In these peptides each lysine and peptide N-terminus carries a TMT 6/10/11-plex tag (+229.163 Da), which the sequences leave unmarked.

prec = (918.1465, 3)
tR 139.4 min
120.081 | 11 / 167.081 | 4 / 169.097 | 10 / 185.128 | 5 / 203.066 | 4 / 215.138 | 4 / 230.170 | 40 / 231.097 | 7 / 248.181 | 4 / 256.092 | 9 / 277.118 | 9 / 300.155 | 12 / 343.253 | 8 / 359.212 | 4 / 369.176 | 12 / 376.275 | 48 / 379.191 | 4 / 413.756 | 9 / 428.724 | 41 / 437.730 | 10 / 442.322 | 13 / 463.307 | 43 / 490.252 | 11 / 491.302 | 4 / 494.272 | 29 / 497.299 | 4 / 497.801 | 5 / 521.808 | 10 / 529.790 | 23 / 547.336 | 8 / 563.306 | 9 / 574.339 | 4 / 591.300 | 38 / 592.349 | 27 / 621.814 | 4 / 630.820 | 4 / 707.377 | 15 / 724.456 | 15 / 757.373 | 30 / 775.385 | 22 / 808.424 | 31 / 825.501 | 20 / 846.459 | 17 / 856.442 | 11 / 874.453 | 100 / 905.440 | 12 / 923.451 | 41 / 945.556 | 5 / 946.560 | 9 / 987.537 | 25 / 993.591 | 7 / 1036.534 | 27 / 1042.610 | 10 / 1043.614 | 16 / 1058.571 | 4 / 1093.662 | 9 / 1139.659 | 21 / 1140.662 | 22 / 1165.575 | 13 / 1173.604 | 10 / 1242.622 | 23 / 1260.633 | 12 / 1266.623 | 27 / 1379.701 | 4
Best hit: EMTPSVLADSLITEIDTDESK (0.99)
Modifications: only the fixed ones
Molecular formula: C112[13C]8H200N24[15N]2O44S
Calculated mass: 2751.4142 Da
Precursor error: +1.3 ppm
Intensity explained: 65%
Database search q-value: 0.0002
Taxon: Drosophila melanogaster
Residues the ladder does not order: P4-S5
Interpreted peaks:
| m/z | ion |
|---|---|
| 376.275 | y1 |
| 463.307 | y2 |
| 592.349 | y3 |
| 707.377 | y4 |
| 808.424 | y5 |
| 923.451 | y6 |
| 1036.534 | y7 |
| 1165.575 | y8 |
| 1266.623 | y9 |
| 1379.701 | y10 |
| 359.212 | b1 |
| 490.252 | b2 |
| 591.300 | b3 |
| 775.385 | b5 |
| 874.453 | b6 |
| 987.537 | b7 |
| 1058.571 | b8 |
| 1173.604 | b9 |
| 1260.633 | b10 |
| 574.339 | y3-H2O |
| 905.440 | y6-H2O |
| 757.373 | b5-H2O |
| 856.442 | b6-H2O |
| 1242.622 | b10-H2O |
| 563.306 | a3 |
| 846.459 | a6 |
| 185.128 | internal LA |
| 203.066 | internal DS |
| 215.138 | internal IT |
| 231.097 | internal TE |
| 300.155 | internal LAD |
| 230.170 | cleaved tag |

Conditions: Species: Drosophila melanogaster. Peptides were generated by digestion with trypsin. For these measurements the instrument was Orbitrap Fusion and fragmentation was done by HCD.